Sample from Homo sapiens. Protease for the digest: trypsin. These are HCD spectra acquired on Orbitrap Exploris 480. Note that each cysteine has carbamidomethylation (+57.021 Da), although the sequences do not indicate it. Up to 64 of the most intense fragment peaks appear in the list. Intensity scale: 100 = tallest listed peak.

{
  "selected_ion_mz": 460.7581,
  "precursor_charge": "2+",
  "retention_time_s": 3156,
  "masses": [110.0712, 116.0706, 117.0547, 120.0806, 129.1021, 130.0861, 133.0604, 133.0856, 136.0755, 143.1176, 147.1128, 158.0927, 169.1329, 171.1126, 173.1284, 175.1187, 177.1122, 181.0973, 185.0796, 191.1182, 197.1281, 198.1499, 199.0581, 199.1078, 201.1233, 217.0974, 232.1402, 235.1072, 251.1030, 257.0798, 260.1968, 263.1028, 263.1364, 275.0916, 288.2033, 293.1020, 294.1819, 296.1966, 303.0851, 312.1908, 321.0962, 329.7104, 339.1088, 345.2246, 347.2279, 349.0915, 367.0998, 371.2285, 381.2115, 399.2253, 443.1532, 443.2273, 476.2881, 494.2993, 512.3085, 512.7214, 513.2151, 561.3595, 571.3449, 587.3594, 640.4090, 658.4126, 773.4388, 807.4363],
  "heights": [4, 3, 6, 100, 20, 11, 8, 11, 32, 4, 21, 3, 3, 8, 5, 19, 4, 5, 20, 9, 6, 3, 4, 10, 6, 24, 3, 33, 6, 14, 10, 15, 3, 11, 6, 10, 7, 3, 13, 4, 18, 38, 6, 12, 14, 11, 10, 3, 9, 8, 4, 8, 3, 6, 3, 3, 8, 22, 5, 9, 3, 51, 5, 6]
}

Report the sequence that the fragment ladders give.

The precursor has m/z 460.7581 and charge 2+, which gives a neutral mass of 919.502 Da.

y series, C-terminal end first, starting from the mass of water plus a proton (19.018):
y1 147.1128: +128.0950 = K
y2 260.1968: +113.0840 = L/I
y3 347.2279: +87.0311 = S
y5 561.3595: +214.1316 = a gap consistent with L/I + T
y6 658.4126: +97.0531 = P
y7 773.4388: +115.0262 = D
From the last y ion to the intact peptide (MH+): 147.07 = F

Result: FDP[gap 214.1316]SLK, incomplete where a mass is shown. L is written for L/I.

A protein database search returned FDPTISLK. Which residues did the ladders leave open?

Gap 214.1316 -> TI (214.132)
Whole peptide: calculated 919.501 Da, measured 919.502.

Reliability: 0.99
Ions assigned:
120.0806: F immonium
129.1021: y1-H2O
130.0861: y1-NH3
147.1128: y1
171.1126: PT-CO internal
173.1284: IS-CO internal
181.0973: PT-H2O internal
199.1078: PT internal
201.1233: IS internal
235.1072: a2
260.1968: y2
263.1028: b2
294.1819: PTI-H2O internal
312.1908: PTI internal
329.7104: y6 2+
347.2279: y3
399.2253: PTIS internal
512.3085: PTISL internal
561.3595: y5
658.4126: y6
773.4388: y7